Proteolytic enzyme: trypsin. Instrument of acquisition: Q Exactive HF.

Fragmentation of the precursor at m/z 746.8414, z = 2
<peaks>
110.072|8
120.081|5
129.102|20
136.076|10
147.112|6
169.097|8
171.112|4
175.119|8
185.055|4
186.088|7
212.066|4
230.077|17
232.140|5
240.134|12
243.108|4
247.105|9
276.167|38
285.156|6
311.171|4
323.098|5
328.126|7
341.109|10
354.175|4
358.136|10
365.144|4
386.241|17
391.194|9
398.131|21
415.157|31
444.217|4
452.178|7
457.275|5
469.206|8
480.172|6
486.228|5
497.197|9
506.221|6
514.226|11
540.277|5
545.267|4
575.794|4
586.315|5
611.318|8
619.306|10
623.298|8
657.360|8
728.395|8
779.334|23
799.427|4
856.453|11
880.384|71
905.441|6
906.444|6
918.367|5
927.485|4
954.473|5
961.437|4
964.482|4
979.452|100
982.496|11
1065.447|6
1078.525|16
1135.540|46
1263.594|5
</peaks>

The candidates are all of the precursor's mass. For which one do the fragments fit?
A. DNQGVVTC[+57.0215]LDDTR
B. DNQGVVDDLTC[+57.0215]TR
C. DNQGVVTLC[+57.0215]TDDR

Selected: A, DNQGVVTC[+57.0215]LDDTR. Match counts for b and y ions: 15 for A, 11 for B and 12 for C.

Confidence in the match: 0.99
Ions assigned: y(1) 175.119; int QG 186.088; b(2)-H2O 212.066; b(2) 230.077; int NQ 243.108; y(2) 276.167; int QGV 285.156; b(3)-NH3 341.109; b(3) 358.136; y(3) 391.194; b(4)-NH3 398.131; b(4) 415.157; a(5) 486.228; b(5)-NH3 497.197; y(4) 506.221; b(5) 514.226; y(5) 619.306; y(11)-H2O(2+) 623.298; y(6) 779.334; y(7) 880.384; y(8)-H2O 961.437; y(8) 979.452; y(9) 1078.525; y(10) 1135.540; y(11) 1263.594